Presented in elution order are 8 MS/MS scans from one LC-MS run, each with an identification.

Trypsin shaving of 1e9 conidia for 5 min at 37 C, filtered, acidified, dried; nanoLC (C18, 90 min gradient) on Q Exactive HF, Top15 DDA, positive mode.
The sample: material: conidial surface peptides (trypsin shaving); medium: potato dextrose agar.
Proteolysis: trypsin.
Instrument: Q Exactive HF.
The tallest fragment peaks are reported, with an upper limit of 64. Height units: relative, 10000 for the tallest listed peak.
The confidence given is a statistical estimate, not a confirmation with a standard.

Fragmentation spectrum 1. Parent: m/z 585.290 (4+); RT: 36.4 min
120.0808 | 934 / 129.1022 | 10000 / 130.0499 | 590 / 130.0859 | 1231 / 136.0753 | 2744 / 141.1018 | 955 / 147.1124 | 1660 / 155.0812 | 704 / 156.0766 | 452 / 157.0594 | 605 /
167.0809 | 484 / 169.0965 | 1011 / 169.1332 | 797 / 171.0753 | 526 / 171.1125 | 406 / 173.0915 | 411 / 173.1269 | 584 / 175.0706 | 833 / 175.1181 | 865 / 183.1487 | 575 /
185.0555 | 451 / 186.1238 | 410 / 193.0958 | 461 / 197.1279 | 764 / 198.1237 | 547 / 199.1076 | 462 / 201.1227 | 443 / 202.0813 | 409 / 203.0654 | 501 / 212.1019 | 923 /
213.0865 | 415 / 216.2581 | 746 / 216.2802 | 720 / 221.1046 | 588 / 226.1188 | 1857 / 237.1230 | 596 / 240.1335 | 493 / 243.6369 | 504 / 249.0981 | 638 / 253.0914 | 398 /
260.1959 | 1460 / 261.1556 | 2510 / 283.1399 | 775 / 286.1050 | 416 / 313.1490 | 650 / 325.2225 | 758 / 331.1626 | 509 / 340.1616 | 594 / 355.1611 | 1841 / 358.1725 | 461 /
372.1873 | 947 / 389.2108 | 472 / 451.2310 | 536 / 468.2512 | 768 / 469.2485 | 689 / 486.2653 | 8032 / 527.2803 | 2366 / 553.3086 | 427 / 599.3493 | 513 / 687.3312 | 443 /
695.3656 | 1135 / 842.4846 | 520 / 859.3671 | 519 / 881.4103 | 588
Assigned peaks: 129.1022 is y1-H2O+, 130.0859 is y1-NH3+, 147.1124 is y1+, 175.0706 is a2+, 185.0555 is b2-H2O+, 186.1238 is y2-H2O+, 203.0654 is b2+, 240.1335 is internal PAA, 243.6369 is y5++, 261.1556 is y3+, 283.1399 is internal PQG, 313.1490 is b3-H2O+, 325.2225 is internal KPV, 331.1626 is b3+, 340.1616 is internal PQGG, 355.1611 is internal PAAD, 372.1873 is y4-NH3+, 389.2108 is y4+, 486.2653 is y5+, 527.2803 is b5+, 599.3493 is y6+, 695.3656 is b7+
Assignment: SDKPVPAADPNGKDSMEIPQGGK
Confidence: very likely
PTMs: none
Chemical formula: C98H160N28O36S
Calculated mass: 2337.1271 Da
Intensity explained: 56%
Order taken from the database: S1-D2, P4-V5, P6-A7, A8-E17

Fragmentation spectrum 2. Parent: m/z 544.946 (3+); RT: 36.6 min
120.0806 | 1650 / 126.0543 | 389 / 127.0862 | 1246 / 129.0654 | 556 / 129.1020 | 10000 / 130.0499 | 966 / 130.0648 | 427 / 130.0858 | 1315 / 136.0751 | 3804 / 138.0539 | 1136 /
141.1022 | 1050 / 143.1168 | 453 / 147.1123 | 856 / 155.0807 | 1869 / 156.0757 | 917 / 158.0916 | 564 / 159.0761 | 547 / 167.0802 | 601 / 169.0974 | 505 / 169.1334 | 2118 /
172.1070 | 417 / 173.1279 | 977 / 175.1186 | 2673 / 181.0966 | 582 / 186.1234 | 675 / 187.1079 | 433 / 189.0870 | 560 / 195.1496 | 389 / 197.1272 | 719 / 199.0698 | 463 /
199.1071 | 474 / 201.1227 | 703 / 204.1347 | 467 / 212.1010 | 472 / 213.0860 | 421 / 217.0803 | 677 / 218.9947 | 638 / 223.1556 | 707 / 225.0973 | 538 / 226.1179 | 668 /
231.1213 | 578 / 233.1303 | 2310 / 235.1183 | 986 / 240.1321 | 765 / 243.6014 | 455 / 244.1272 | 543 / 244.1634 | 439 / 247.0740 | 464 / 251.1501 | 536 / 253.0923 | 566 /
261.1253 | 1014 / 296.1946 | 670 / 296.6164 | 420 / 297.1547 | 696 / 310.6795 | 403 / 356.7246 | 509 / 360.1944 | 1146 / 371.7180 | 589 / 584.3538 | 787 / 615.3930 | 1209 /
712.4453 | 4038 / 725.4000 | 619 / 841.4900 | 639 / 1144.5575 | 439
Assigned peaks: 129.1020 is y1-H2O+, 130.0858 is y1-NH3+, 147.1123 is y1+, 197.1272 is b2-CH4SO+, 233.1303 is a2+, 261.1253 is b2+, 296.1946 is b3-CH4SO+, 356.7246 is y6++, 360.1944 is b3+, 615.3930 is y5+, 712.4453 is y6+, 841.4900 is y7+
Assignment: M[Oxidation]LVESSEEPAQLRK
Confidence: very likely
PTMs: oxidation on M1
Chemical formula: C68H117N19O25S
Calculated mass: 1631.8189 Da
Intensity explained: 37%
Order taken from the database: M1-L2, E4-E7, A10-R13

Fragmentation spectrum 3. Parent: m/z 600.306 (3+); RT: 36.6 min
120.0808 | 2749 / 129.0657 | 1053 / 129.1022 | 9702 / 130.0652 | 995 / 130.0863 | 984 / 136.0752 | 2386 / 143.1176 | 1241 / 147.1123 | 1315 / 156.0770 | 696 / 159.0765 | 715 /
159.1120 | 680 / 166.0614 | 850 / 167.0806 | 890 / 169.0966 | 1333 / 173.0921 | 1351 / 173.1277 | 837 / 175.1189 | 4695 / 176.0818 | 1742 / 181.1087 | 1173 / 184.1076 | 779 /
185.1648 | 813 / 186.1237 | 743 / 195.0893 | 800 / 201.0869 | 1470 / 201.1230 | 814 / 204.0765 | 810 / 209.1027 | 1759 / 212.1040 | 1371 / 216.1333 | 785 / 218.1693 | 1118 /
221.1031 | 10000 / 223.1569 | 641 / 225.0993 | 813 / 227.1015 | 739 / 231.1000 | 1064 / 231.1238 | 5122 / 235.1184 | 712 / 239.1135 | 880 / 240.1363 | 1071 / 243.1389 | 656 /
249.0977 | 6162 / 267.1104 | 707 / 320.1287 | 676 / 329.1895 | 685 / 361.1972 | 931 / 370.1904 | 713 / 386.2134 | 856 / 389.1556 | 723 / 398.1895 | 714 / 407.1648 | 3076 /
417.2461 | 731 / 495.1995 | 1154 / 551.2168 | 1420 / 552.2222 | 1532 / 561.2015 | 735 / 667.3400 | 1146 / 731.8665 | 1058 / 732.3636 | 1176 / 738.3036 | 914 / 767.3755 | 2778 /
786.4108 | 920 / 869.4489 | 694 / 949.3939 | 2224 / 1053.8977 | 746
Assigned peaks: 175.1189 is y1+, 417.2461 is y3+, 667.3400 is y12++, 731.8665 is y13++, 732.3636 is y13++ isotope, 767.3755 is y14++, 786.4108 is y6-NH3+
Assignment: KHAEESGASVTRELER
Confidence: very likely
PTMs: none
Chemical formula: C73H123N25O28
Calculated mass: 1797.8969 Da
Intensity explained: 12%
Order taken from the database: K1-H2, E5-E13, L14-E15

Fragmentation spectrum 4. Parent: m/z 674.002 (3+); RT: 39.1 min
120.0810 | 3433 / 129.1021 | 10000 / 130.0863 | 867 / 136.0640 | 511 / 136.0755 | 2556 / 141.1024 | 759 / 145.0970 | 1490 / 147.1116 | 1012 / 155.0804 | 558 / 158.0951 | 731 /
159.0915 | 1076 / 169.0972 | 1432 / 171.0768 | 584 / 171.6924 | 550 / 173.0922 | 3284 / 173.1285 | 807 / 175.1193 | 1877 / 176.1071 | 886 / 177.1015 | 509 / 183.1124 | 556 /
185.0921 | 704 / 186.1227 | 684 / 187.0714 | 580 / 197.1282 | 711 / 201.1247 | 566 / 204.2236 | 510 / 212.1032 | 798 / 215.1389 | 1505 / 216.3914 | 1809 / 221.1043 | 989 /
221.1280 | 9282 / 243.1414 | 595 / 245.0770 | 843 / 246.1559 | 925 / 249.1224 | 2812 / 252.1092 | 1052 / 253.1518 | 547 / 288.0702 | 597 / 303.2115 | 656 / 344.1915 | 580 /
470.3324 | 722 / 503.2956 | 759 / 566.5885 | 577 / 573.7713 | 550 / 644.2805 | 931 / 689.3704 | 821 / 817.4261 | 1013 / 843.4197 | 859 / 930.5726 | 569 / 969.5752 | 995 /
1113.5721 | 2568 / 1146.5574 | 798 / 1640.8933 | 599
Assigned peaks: 120.0810 is imm. F, 129.1021 is y1-H2O+, 130.0863 is y1-NH3+, 147.1116 is y1+, 159.0915 is imm. W, 221.1280 is a2+, 243.1414 is y4-H2O++, 249.1224 is b2+, 303.2115 is y2+, 344.1915 is internal GGKT, 503.2956 is y4+, 689.3704 is y5+, 817.4261 is y6+, 1113.5721 is y9+
Assignment: TFADEGGKTPAQQWAERK
Confidence: very likely
PTMs: none
Chemical formula: C88H134N26O29
Calculated mass: 2018.9810 Da
Intensity explained: 49%
Order taken from the database: T1-F2, A3-T9, P10-Q12, A15-E16

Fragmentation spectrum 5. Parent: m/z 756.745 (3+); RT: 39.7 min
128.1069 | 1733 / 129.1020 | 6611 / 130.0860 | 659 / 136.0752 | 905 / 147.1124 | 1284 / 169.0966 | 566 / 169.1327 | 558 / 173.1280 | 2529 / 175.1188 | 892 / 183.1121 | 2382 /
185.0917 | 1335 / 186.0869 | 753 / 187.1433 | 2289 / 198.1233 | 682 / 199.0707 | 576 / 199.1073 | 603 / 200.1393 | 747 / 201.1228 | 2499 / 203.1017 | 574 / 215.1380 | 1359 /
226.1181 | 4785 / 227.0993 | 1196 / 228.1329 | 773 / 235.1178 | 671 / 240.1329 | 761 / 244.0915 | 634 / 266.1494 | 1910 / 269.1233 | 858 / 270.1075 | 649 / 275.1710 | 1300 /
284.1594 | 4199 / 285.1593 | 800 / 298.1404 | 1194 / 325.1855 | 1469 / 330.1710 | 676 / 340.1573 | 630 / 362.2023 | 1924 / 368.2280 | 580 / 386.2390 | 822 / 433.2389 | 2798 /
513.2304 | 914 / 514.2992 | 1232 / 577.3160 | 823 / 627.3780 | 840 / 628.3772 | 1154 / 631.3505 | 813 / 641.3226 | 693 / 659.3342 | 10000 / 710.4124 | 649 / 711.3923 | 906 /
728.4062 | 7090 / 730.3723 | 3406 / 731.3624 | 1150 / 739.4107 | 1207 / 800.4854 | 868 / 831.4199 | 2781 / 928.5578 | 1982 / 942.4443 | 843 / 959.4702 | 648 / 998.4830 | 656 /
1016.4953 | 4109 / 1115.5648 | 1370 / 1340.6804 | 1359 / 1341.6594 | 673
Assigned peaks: 129.1020 is y1-H2O+, 130.0860 is y1-NH3+, 147.1124 is y1+, 169.0966 is internal AP, 173.1280 is a2+, 183.1121 is b2-H2O+, 185.0917 is internal TT-H2O, 186.0869 is internal GQ, 187.1433 is internal TL-CO, 198.1233 is internal QP-CO, 200.1393 is y2-H2O+, 201.1228 is b2+, 203.1017 is internal TT, 215.1380 is internal TL, 226.1181 is internal QP, 228.1329 is internal VQ, 275.1710 is y3+, 284.1594 is b3-H2O+, 298.1404 is internal APE, 325.1855 is internal VQP, 330.1710 is y7++, 362.2023 is y4+, 386.2390 is internal GTKV, 433.2389 is y5+, 513.2304 is internal PEASGA, 641.3226 is y7-H2O+, 659.3342 is y7+, 730.3723 is y8+, 800.4854 is b8+, 831.4199 is y9+, 942.4443 is y10-NH3+, 959.4702 is y10+, 998.4830 is y11-H2O+, 1016.4953 is y11+, 1115.5648 is y12+, 1340.6804 is y14+
Assignment: VTTLGTKVQPQVGQTAPEASGAK
Confidence: near certain
PTMs: none
Chemical formula: C97H166N28O34
Calculated mass: 2267.2121 Da
Intensity explained: 69%
Order taken from the database: V1-T2, T3-V8, P10-Q11, P17-E18, G21-A22

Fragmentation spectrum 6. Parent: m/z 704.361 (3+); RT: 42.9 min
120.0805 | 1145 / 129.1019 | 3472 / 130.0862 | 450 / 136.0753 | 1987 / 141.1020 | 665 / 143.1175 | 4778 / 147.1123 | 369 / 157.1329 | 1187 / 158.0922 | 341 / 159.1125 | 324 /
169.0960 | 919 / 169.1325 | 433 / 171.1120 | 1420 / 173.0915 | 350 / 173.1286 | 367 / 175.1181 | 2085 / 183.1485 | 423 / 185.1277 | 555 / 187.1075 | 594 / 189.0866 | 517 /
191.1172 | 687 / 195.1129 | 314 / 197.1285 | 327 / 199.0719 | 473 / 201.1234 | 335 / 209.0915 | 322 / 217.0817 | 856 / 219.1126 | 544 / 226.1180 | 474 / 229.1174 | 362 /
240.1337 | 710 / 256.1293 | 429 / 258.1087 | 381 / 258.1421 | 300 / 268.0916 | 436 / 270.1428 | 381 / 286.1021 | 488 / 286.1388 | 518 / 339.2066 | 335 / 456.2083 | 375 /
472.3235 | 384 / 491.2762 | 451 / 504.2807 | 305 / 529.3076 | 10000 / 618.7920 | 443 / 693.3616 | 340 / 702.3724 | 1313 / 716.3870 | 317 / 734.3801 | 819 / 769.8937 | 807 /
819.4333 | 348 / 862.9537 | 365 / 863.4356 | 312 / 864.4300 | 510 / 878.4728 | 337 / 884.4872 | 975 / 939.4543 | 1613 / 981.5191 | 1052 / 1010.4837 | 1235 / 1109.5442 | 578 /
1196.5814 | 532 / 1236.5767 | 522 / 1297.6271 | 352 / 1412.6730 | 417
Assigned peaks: 143.1175 is a2+, 158.0922 is y1-NH3+, 171.1120 is b2+, 175.1181 is y1+, 240.1337 is internal APA, 256.1293 is internal PAS, 258.1421 is a3+, 286.1388 is b3+, 456.2083 is b5-H2O+, 529.3076 is y5+, 734.3801 is b15++, 769.8937 is y15++, 819.4333 is y16++, 862.9537 is y17++
Assignment: GIDTSVAPASPVRDTDPASVR
Confidence: very likely
PTMs: none
Chemical formula: C88H147N27O33
Calculated mass: 2110.0655 Da
Intensity explained: 42%
Order taken from the database: G1-I2, A7-T15, P17-V20

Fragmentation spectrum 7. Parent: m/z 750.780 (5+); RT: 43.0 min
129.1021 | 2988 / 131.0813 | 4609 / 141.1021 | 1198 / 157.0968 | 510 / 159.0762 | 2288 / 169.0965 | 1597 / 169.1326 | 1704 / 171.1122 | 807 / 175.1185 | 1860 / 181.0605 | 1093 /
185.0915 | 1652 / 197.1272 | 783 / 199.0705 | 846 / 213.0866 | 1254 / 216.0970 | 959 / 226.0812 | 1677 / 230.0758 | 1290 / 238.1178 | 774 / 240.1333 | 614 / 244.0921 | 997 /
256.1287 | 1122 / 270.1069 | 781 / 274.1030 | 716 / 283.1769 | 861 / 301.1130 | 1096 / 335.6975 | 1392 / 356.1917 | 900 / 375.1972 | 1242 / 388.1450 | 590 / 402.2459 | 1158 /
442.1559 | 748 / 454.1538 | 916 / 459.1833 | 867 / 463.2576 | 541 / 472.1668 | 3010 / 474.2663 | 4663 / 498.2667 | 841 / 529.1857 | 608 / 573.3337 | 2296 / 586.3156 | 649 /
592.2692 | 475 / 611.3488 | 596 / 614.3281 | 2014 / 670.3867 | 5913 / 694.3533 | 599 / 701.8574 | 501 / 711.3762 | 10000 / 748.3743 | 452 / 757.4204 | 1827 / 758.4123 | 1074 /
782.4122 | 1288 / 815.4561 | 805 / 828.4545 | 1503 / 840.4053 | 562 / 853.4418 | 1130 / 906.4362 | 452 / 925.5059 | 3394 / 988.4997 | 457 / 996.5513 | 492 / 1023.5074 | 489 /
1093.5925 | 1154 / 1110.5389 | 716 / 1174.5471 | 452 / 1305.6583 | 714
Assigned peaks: 131.0813 is a2+, 141.1021 is internal PA-CO, 157.0968 is internal SP-CO, 159.0762 is b2+, 169.0965 is internal PA, 169.1326 is internal PV-CO, 171.1122 is internal VA, 175.1185 is y1+, 185.0915 is internal SP, 197.1272 is internal PV, 216.0970 is internal SQ, 230.0758 is internal DN, 238.1178 is internal ASP-H2O, 240.1333 is internal APA, 256.1287 is internal ASP, 274.1030 is b3+, 301.1130 is internal ADN, 335.6975 is y6++, 375.1972 is y3+, 388.1450 is b4+, 442.1559 is b5-NH3+, 459.1833 is b5+, 463.2576 is y9++, 474.2663 is y4+, 529.1857 is b6-NH3+, 573.3337 is y5+, 670.3867 is y6+, 757.4204 is y7+, 828.4545 is y8+, 925.5059 is y9+, 996.5513 is y10+, 1093.5925 is y11+
Assignment: SADNASPSIKTSPWQQKEEAKSQASPAPASPVVAER
Confidence: very likely
PTMs: none
Chemical formula: C160H257N47O57
Calculated mass: 3748.8656 Da
Intensity explained: 55%
Order taken from the database: S1-A2, S6-S25, A34-E35

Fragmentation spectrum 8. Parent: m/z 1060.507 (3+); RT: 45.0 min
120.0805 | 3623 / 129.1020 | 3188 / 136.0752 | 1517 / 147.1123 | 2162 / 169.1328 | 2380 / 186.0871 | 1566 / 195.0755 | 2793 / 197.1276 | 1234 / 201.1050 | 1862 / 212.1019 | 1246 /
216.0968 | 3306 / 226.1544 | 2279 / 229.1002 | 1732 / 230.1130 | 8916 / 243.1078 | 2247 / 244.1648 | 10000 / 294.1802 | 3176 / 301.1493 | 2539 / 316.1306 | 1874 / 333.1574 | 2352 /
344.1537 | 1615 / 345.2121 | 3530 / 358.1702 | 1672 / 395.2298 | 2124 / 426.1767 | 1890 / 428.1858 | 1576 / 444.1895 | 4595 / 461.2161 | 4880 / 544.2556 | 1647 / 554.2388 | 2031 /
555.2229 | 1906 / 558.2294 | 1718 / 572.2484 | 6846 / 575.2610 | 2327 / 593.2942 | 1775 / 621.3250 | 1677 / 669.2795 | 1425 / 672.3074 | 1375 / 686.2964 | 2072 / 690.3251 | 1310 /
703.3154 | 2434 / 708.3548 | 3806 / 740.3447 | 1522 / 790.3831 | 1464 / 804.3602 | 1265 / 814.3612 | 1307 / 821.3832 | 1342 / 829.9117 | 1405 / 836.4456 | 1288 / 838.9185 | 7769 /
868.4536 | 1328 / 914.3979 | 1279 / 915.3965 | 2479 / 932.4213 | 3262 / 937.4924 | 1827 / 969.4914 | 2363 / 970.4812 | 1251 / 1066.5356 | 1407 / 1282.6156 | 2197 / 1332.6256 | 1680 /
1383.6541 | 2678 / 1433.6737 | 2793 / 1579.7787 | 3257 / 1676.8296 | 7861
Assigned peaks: 120.0805 is imm. F, 129.1020 is y1-H2O+, 147.1123 is y1+, 169.1328 is internal PV-CO, 186.0871 is internal GQ, 197.1276 is internal PV, 201.1050 is internal PM-CO, 212.1019 is b2-H2O+, 216.0968 is internal SQ, 226.1544 is y2-H2O+, 229.1002 is internal PM, 230.1130 is b2+, 243.1078 is internal QN, 244.1648 is y2+, 294.1802 is internal PPV, 301.1493 is b3+, 316.1306 is internal PMS, 344.1537 is internal SQQ, 345.2121 is y3+, 358.1702 is b4+, 395.2298 is internal PPVT, 428.1858 is internal GQNQ, 444.1895 is internal QPMS, 544.2556 is b6-H2O+, 572.2484 is internal PMSQQ, 621.3250 is y5+, 672.3074 is b7-H2O+, 690.3251 is b7+, 708.3548 is y6+, 804.3602 is b8+, 829.9117 is y15-H2O++, 836.4456 is y7+, 838.9185 is y15++, 915.3965 is b9-NH3+, 932.4213 is b9+, 937.4924 is y8+, 1066.5356 is y9+, 1282.6156 is y11+, 1383.6541 is y12+, 1579.7787 is y14+, 1676.8296 is y15+
Assignment: TQAGFGQNQPMSQQPPVTSEETKSFETPK
Confidence: near certain
PTMs: none
Chemical formula: C136H211N37O49S
Calculated mass: 3178.4877 Da
Intensity explained: 73%
Order taken from the database: T1-Q2, F5-Q7, P10-Q14, P16-V17, S19-E20, F25-E26